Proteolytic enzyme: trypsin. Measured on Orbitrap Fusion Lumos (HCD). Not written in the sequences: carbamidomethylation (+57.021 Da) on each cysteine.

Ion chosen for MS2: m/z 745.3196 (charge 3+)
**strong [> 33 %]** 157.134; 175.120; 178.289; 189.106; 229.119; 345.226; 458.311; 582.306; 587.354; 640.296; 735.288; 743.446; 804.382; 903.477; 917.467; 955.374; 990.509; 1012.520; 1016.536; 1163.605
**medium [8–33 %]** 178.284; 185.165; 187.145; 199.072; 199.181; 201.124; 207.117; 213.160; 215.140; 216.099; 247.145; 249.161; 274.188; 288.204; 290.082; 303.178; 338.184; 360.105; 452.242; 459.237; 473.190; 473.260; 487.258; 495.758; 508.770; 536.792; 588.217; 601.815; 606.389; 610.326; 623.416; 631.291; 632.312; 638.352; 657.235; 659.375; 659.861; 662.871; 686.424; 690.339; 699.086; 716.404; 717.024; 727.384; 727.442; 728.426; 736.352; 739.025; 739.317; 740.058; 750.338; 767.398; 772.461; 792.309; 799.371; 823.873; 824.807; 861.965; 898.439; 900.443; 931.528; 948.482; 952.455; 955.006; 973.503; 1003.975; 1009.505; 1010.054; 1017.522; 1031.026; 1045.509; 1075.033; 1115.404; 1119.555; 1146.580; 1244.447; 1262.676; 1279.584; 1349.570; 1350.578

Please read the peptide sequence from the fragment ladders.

The 3+ precursor ion, m/z 745.3196, has neutral mass 2232.937 Da.

y series, read from the C-terminus, beginning at water plus a proton (19.018):
y1 175.120: +156.102 = R
y2 288.204: +113.084 = L/I
y3 345.226: +57.022 = G
y4 458.311: +113.085 = L/I
y5 587.354: +129.043 = E
y6 686.424: +99.070 = V
y7 743.446: +57.022 = G
y8 903.477: +160.031 = C(+57.02)
y9 990.509: +87.032 = S
y10 1119.555: +129.046 = E
y11 1279.584: +160.029 = C(+57.02)
How far from the last y ion to MH+? 954.36 = a stretch of undetermined residues

The b series is read from the N-terminus and starts from a proton (1.007):
b2 229.119: +228.112 = a gap that may be D + L/I, or E + V, or M + P (this step gives no order)
b4 473.190: +244.071 = a gap that may be D + E, or M(+15.99) + P (this step gives no order)
b5 588.217: +115.027 = D
b6 735.288: +147.071 = F
b7 792.309: +57.021 = G
b8 955.374: +163.065 = Y
b9 1115.404: +160.030 = C(+57.02)
b10 1244.447: +129.043 = E

From these steps alone: (228.112 Da)(244.071 Da)DFGYCESCGVELGLR. Mass does not tell L from I, so L stands for either.

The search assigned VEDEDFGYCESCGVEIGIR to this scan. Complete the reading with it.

VE accounts for the 228.112 gap (calc. 228.111).
DE accounts for the 244.071 gap (calc. 244.070).
The whole peptide comes to 2232.930 Da, against 2232.937 measured.

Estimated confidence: firm
Peaks accounted for:
mz,ion
175.120,y1
201.124,a2
229.119,b2
288.204,y2
345.226,y3
360.105,internal-DED
452.242,y8^2
458.311,y4
473.190,b4
495.758,y9^2
587.354,y5
588.217,b5
631.291,y11-H2O^2
640.296,y11^2
686.424,y6
735.288,b6
739.317,prec-H2O^3
743.446,y7
750.338,y13^2
792.309,b7
823.873,y14^2
903.477,y8
955.374,b8
990.509,y9
1115.404,b9
1119.555,y10
1244.447,b10
1279.584,y11